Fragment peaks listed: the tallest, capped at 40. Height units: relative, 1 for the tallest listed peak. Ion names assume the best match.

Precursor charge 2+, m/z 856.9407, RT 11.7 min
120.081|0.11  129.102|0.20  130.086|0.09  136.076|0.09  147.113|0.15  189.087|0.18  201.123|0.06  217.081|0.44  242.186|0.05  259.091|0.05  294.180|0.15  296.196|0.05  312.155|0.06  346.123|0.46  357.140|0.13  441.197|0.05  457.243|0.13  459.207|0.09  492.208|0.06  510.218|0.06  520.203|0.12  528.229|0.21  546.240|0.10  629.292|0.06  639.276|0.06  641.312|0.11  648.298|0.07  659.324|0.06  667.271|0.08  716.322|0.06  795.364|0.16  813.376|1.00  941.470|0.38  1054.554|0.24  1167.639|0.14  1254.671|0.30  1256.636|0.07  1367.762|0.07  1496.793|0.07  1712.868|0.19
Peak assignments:
| m/z | ion |
|---|---|
| 147.113 | y_1 |
| 294.180 | y_2 |
| 457.243 | y_3 |
| 629.292 | y_5 |
| 716.322 | y_6 |
| 813.376 | y_7 |
| 941.470 | y_8 |
| 1054.554 | y_9 |
| 1167.639 | y_10 |
| 1254.671 | y_11 |
| 1367.762 | y_12 |
| 1496.793 | y_13 |
| 217.081 | b_2 |
| 346.123 | b_3 |
| 459.207 | b_4 |
| 546.240 | b_5 |
| 659.324 | b_6 |
| 1256.636 | b_12 |
| 129.102 | y_1-H2O |
| 130.086 | y_1-NH3 |
| 795.364 | y_7-H2O |
| 441.197 | b_4-H2O |
| 528.229 | b_5-H2O |
| 641.312 | b_6-H2O |
| 189.087 | a_2 |
| 1712.868 | precursor |
| 201.123 | int(LS) |
| 242.186 | int(LK) |
| 259.091 | int(EE) |
| 357.140 | int(PSGD) |
| 520.203 | int(PSGDY) |
| 667.271 | int(PSGDYF) |
| 120.081 | imm. F |
| 136.076 | imm. Y |
Best match: SEELSLLKPSGDYFK [0.99]
Molecular formula: C78H121N17O26
Calculated mass: 1711.8669 Da
Precursor error: -0.0 ppm
Explained intensity: 94%
Measured neutral mass: 1711.867 Da
Residues the ladder does not order: S1-E2, G11-D12

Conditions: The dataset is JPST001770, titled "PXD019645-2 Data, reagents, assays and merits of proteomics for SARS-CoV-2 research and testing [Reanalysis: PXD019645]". Proteins were cut into peptides with trypsin. Acquired on Orbitrap Fusion Lumos.